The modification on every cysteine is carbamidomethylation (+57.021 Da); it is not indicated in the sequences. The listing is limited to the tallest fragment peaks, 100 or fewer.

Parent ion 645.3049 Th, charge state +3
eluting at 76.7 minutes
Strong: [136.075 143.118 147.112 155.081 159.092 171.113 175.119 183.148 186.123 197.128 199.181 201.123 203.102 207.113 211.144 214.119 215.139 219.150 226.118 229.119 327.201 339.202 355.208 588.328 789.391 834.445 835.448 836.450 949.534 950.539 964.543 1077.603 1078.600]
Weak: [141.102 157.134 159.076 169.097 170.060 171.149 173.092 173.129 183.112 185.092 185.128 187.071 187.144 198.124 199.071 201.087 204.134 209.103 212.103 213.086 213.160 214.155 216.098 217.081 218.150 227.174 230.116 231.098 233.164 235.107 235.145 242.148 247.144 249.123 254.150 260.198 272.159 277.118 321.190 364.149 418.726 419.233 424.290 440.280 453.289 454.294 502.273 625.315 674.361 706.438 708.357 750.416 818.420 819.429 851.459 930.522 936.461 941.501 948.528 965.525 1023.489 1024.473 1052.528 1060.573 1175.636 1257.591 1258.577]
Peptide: VATEFESFSFDATFHAK (fairly confident)
Modified residues: none; Elemental formula: C90H124N20O28; Calculated monoisotopic mass: 1932.8894 Da; Matched intensity: 15%; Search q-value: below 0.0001; Source protein: Caspase-3 (CASP3, P42574); Protein's organism: Homo sapiens; Precursor neutral mass: 1932.893 Da; Order not fixed by the main ion series: V1-A2, E4-E6, S7-F8, A12-T13
Ions assigned: 147.112 is y1+ +K, 218.150 is y2+ +A, 355.208 is y3+ +H, 502.273 is y4+ +F, 674.361 is y6+ +AT, 789.391 is y7+ +D, 936.461 is y8+ +F, 1023.489 is y9+ +S, 1257.591 is y11+ +SF, 171.113 is b2+ +VA, 272.159 is b3+ +T, 201.123 is y2-NH3+, 254.150 is b3-H2O+, 143.118 is a2+

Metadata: Organism: Homo sapiens. Conditions of this sample: strain: UM-UC-3; material: cultured cells; genotype: HDAC5 overexpression (lentiviral); health: urothelial carcinoma; medium: DMEM GlutaMAX with 10% fetal calf serum. Proteins were cut into peptides with trypsin. Instrument and fragmentation method: Q Exactive, HCD.